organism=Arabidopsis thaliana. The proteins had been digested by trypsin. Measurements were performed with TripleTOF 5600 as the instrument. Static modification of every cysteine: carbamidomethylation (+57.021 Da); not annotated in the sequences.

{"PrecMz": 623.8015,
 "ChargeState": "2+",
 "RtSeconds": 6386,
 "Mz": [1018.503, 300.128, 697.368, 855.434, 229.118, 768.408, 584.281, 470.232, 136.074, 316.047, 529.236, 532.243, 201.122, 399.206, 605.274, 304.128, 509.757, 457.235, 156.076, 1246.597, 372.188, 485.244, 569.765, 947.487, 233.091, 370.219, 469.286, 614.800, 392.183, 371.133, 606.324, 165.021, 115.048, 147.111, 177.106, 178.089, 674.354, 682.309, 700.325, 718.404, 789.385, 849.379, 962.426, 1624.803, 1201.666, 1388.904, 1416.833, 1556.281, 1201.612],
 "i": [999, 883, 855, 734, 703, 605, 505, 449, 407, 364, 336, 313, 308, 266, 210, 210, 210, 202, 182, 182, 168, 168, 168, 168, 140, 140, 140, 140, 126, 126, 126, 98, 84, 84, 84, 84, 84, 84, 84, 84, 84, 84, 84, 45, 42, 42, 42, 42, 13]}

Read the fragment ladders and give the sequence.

Precursor neutral mass is 1245.588 Da (m/z 623.8015, charge state 2+).

The y ladder begins at 19.018 (water plus a proton) and is read from the C-terminus:
y1 156.076: +137.058 = H
y3 300.128: +144.052 = a gap, perhaps G + S
y4 399.206: +99.078 = V
y5 470.232: +71.026 = A
y6 584.281: +114.049 = N
y7 697.368: +113.087 = L/I
y8 768.408: +71.040 = A
y9 855.434: +87.026 = S
y10 1018.503: +163.069 = Y
Spacing between the final y ion and MH+: 228.09 = a gap, perhaps D + L/I, or E + V, or M + P, or N + N

b-ion series, N-terminus onward, starting at 1.007 (a proton):
b2 229.118: +228.111 = a gap, perhaps D + L/I, or E + V, or M + P
b3 392.183: +163.065 = Y
b(n) 947.487: +555.304 = residues not identified by this step
How far from the last b ion to MH+ minus water? 281.10 = residues not identified by this step

Reading, N- to C-terminus: [gap 228.111]YSALNAV[gap 144.052]H (unresolved stretches are given as masses). L = Leu or Ile.

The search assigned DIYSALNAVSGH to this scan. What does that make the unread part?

Gap 228.111 -> DI (228.111)
Gap 144.052 -> SG (144.053)
Its calculated mass is 1245.599 Da, and the precursor gives 1245.588.

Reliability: 90%
Peaks accounted for:
136.074,imm Y
156.076,y1
201.122,a2
229.118,b2
300.128,y3
372.188,internal NAVS
392.183,b3
399.206,y4
470.232,y5
509.757,y10^2
532.243,b5-H2O
584.281,y6
614.800,parent-H2O^2
697.368,y7
768.408,y8
855.434,y9
947.487,b9
1018.503,y10